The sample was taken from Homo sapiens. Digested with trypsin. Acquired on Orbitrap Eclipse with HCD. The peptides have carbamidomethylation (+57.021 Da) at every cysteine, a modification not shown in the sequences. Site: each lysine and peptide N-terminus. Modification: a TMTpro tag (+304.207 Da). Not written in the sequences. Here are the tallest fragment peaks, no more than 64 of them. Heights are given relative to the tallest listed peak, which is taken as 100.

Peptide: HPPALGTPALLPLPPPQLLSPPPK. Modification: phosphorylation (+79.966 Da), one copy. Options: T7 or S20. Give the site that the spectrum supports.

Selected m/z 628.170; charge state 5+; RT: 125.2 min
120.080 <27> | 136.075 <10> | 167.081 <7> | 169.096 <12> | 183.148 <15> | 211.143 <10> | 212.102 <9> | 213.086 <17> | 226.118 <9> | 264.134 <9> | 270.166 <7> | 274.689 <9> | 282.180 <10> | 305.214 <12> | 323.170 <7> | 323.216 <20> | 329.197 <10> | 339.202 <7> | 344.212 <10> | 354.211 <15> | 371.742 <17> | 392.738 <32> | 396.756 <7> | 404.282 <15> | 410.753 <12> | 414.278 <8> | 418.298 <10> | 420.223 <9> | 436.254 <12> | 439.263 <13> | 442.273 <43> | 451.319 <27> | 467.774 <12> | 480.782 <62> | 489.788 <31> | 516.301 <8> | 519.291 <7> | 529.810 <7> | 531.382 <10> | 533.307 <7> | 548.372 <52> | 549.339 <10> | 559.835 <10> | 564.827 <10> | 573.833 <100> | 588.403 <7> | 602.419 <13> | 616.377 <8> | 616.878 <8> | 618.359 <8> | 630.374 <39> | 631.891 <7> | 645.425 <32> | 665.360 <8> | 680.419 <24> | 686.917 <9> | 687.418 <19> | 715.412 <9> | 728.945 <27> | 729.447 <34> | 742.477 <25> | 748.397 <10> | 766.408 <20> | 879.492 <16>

It sits on S20: HPPALGTPALLPLPPPQLLS[Phospho]PPPK. The modification must be on S20, not on T7, to fit b7 2+ at 489.788, b9 2+ at 573.833 and b10 2+ at 630.374.

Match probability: 0.99
Peaks accounted for:
mz,ion
169.10,internal-PA
183.15,internal-LP-CO
211.14,internal-LP
226.12,internal-PQ
270.17,b2 2+
274.69,y2 2+
282.18,internal-PAL
305.21,cleaved tag
323.17,internal-PPQ
323.22,y3 2+
339.20,internal-PQL
354.21,b4 2+
371.74,y4 2+
410.75,b5 2+
414.28,a1
420.22,internal-PPPQ
436.25,internal-PPQL
439.26,b6 2+
442.27,b1
451.32,y1
480.78,b7-H2O 2+
489.79,b7 2+
533.31,internal-PPPQL
548.37,y2
549.34,internal-PPQLL
564.83,b9-H2O 2+
573.83,b9 2+
630.37,b10 2+
631.89,y9-H3PO4 2+
645.43,y3
680.42,y10-H3PO4 2+
686.92,b11 2+
728.95,y11-H3PO4 2+
729.45,y11-H3PO4 2+ isotope
742.48,y4